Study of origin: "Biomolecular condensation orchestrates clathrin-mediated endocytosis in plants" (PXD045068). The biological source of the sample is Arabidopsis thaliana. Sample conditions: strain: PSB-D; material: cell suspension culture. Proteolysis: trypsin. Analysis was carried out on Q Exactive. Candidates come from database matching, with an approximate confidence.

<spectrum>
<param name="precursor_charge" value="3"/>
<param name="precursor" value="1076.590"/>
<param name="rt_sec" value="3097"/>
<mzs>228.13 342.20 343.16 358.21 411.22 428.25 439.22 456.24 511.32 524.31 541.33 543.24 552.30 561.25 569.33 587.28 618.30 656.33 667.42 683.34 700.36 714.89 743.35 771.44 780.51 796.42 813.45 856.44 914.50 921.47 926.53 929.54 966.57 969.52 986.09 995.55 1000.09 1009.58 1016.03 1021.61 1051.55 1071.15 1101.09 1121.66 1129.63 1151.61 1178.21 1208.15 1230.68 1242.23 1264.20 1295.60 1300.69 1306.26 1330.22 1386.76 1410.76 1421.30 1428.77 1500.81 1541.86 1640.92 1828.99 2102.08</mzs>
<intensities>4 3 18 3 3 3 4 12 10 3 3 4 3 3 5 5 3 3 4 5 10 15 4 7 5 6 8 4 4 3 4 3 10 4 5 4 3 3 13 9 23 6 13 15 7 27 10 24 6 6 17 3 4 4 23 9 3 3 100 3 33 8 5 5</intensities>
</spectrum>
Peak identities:
y(5): 511.32
y(6) +R: 667.42
y(7) +L: 780.51
y(9) +GE: 966.57
y(10) +Y: 1129.63
y(11) +T: 1230.68
y(13) +PT: 1428.77
y(13)(2+): 714.89
y(14) +L: 1541.86
y(14)(2+): 771.44
y(15) +V: 1640.92
y(17) +ST: 1828.99
y(19)(2+) +SD: 1016.03
y(20) +A: 2102.08
y(20)(2+): 1051.55
y(21)(2+) +V: 1101.09
y(22)(2+) +T: 1151.61
y(23)(2+) +L: 1208.15
y(25)(2+) +ML: 1330.22
y(26)(2+) +L: 1386.76
y(28)(2+) +DL: 1500.81
b(2) +LN: 228.13
b(3) +D: 343.16
b(4) +L: 456.24
b(5) +L: 569.33
b(6) +M: 700.36
b(7) +L: 813.45
b(8) +L: 926.53
y(13)-H2O: 1410.76
b(4)-NH3: 439.22
b(5)-NH3: 552.30
b(6)-NH3: 683.34
b(7)-NH3: 796.42
b(9)-H2O: 1009.58
a(4): 428.25
a(5): 541.33
int(DLL): 342.20
int(LLM): 358.21
Candidates:
- LNDLLMLLTVASDSTVLPTTYGELRPPLGK (near certain)
Calculated monoisotopic mass: 3226.7523 Da | Explained intensity: 77% | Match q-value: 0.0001 | Order not fixed by the main ion series: L1-N2, S12-D13, S14-T15, P18-T19, G22-E23, P26-K30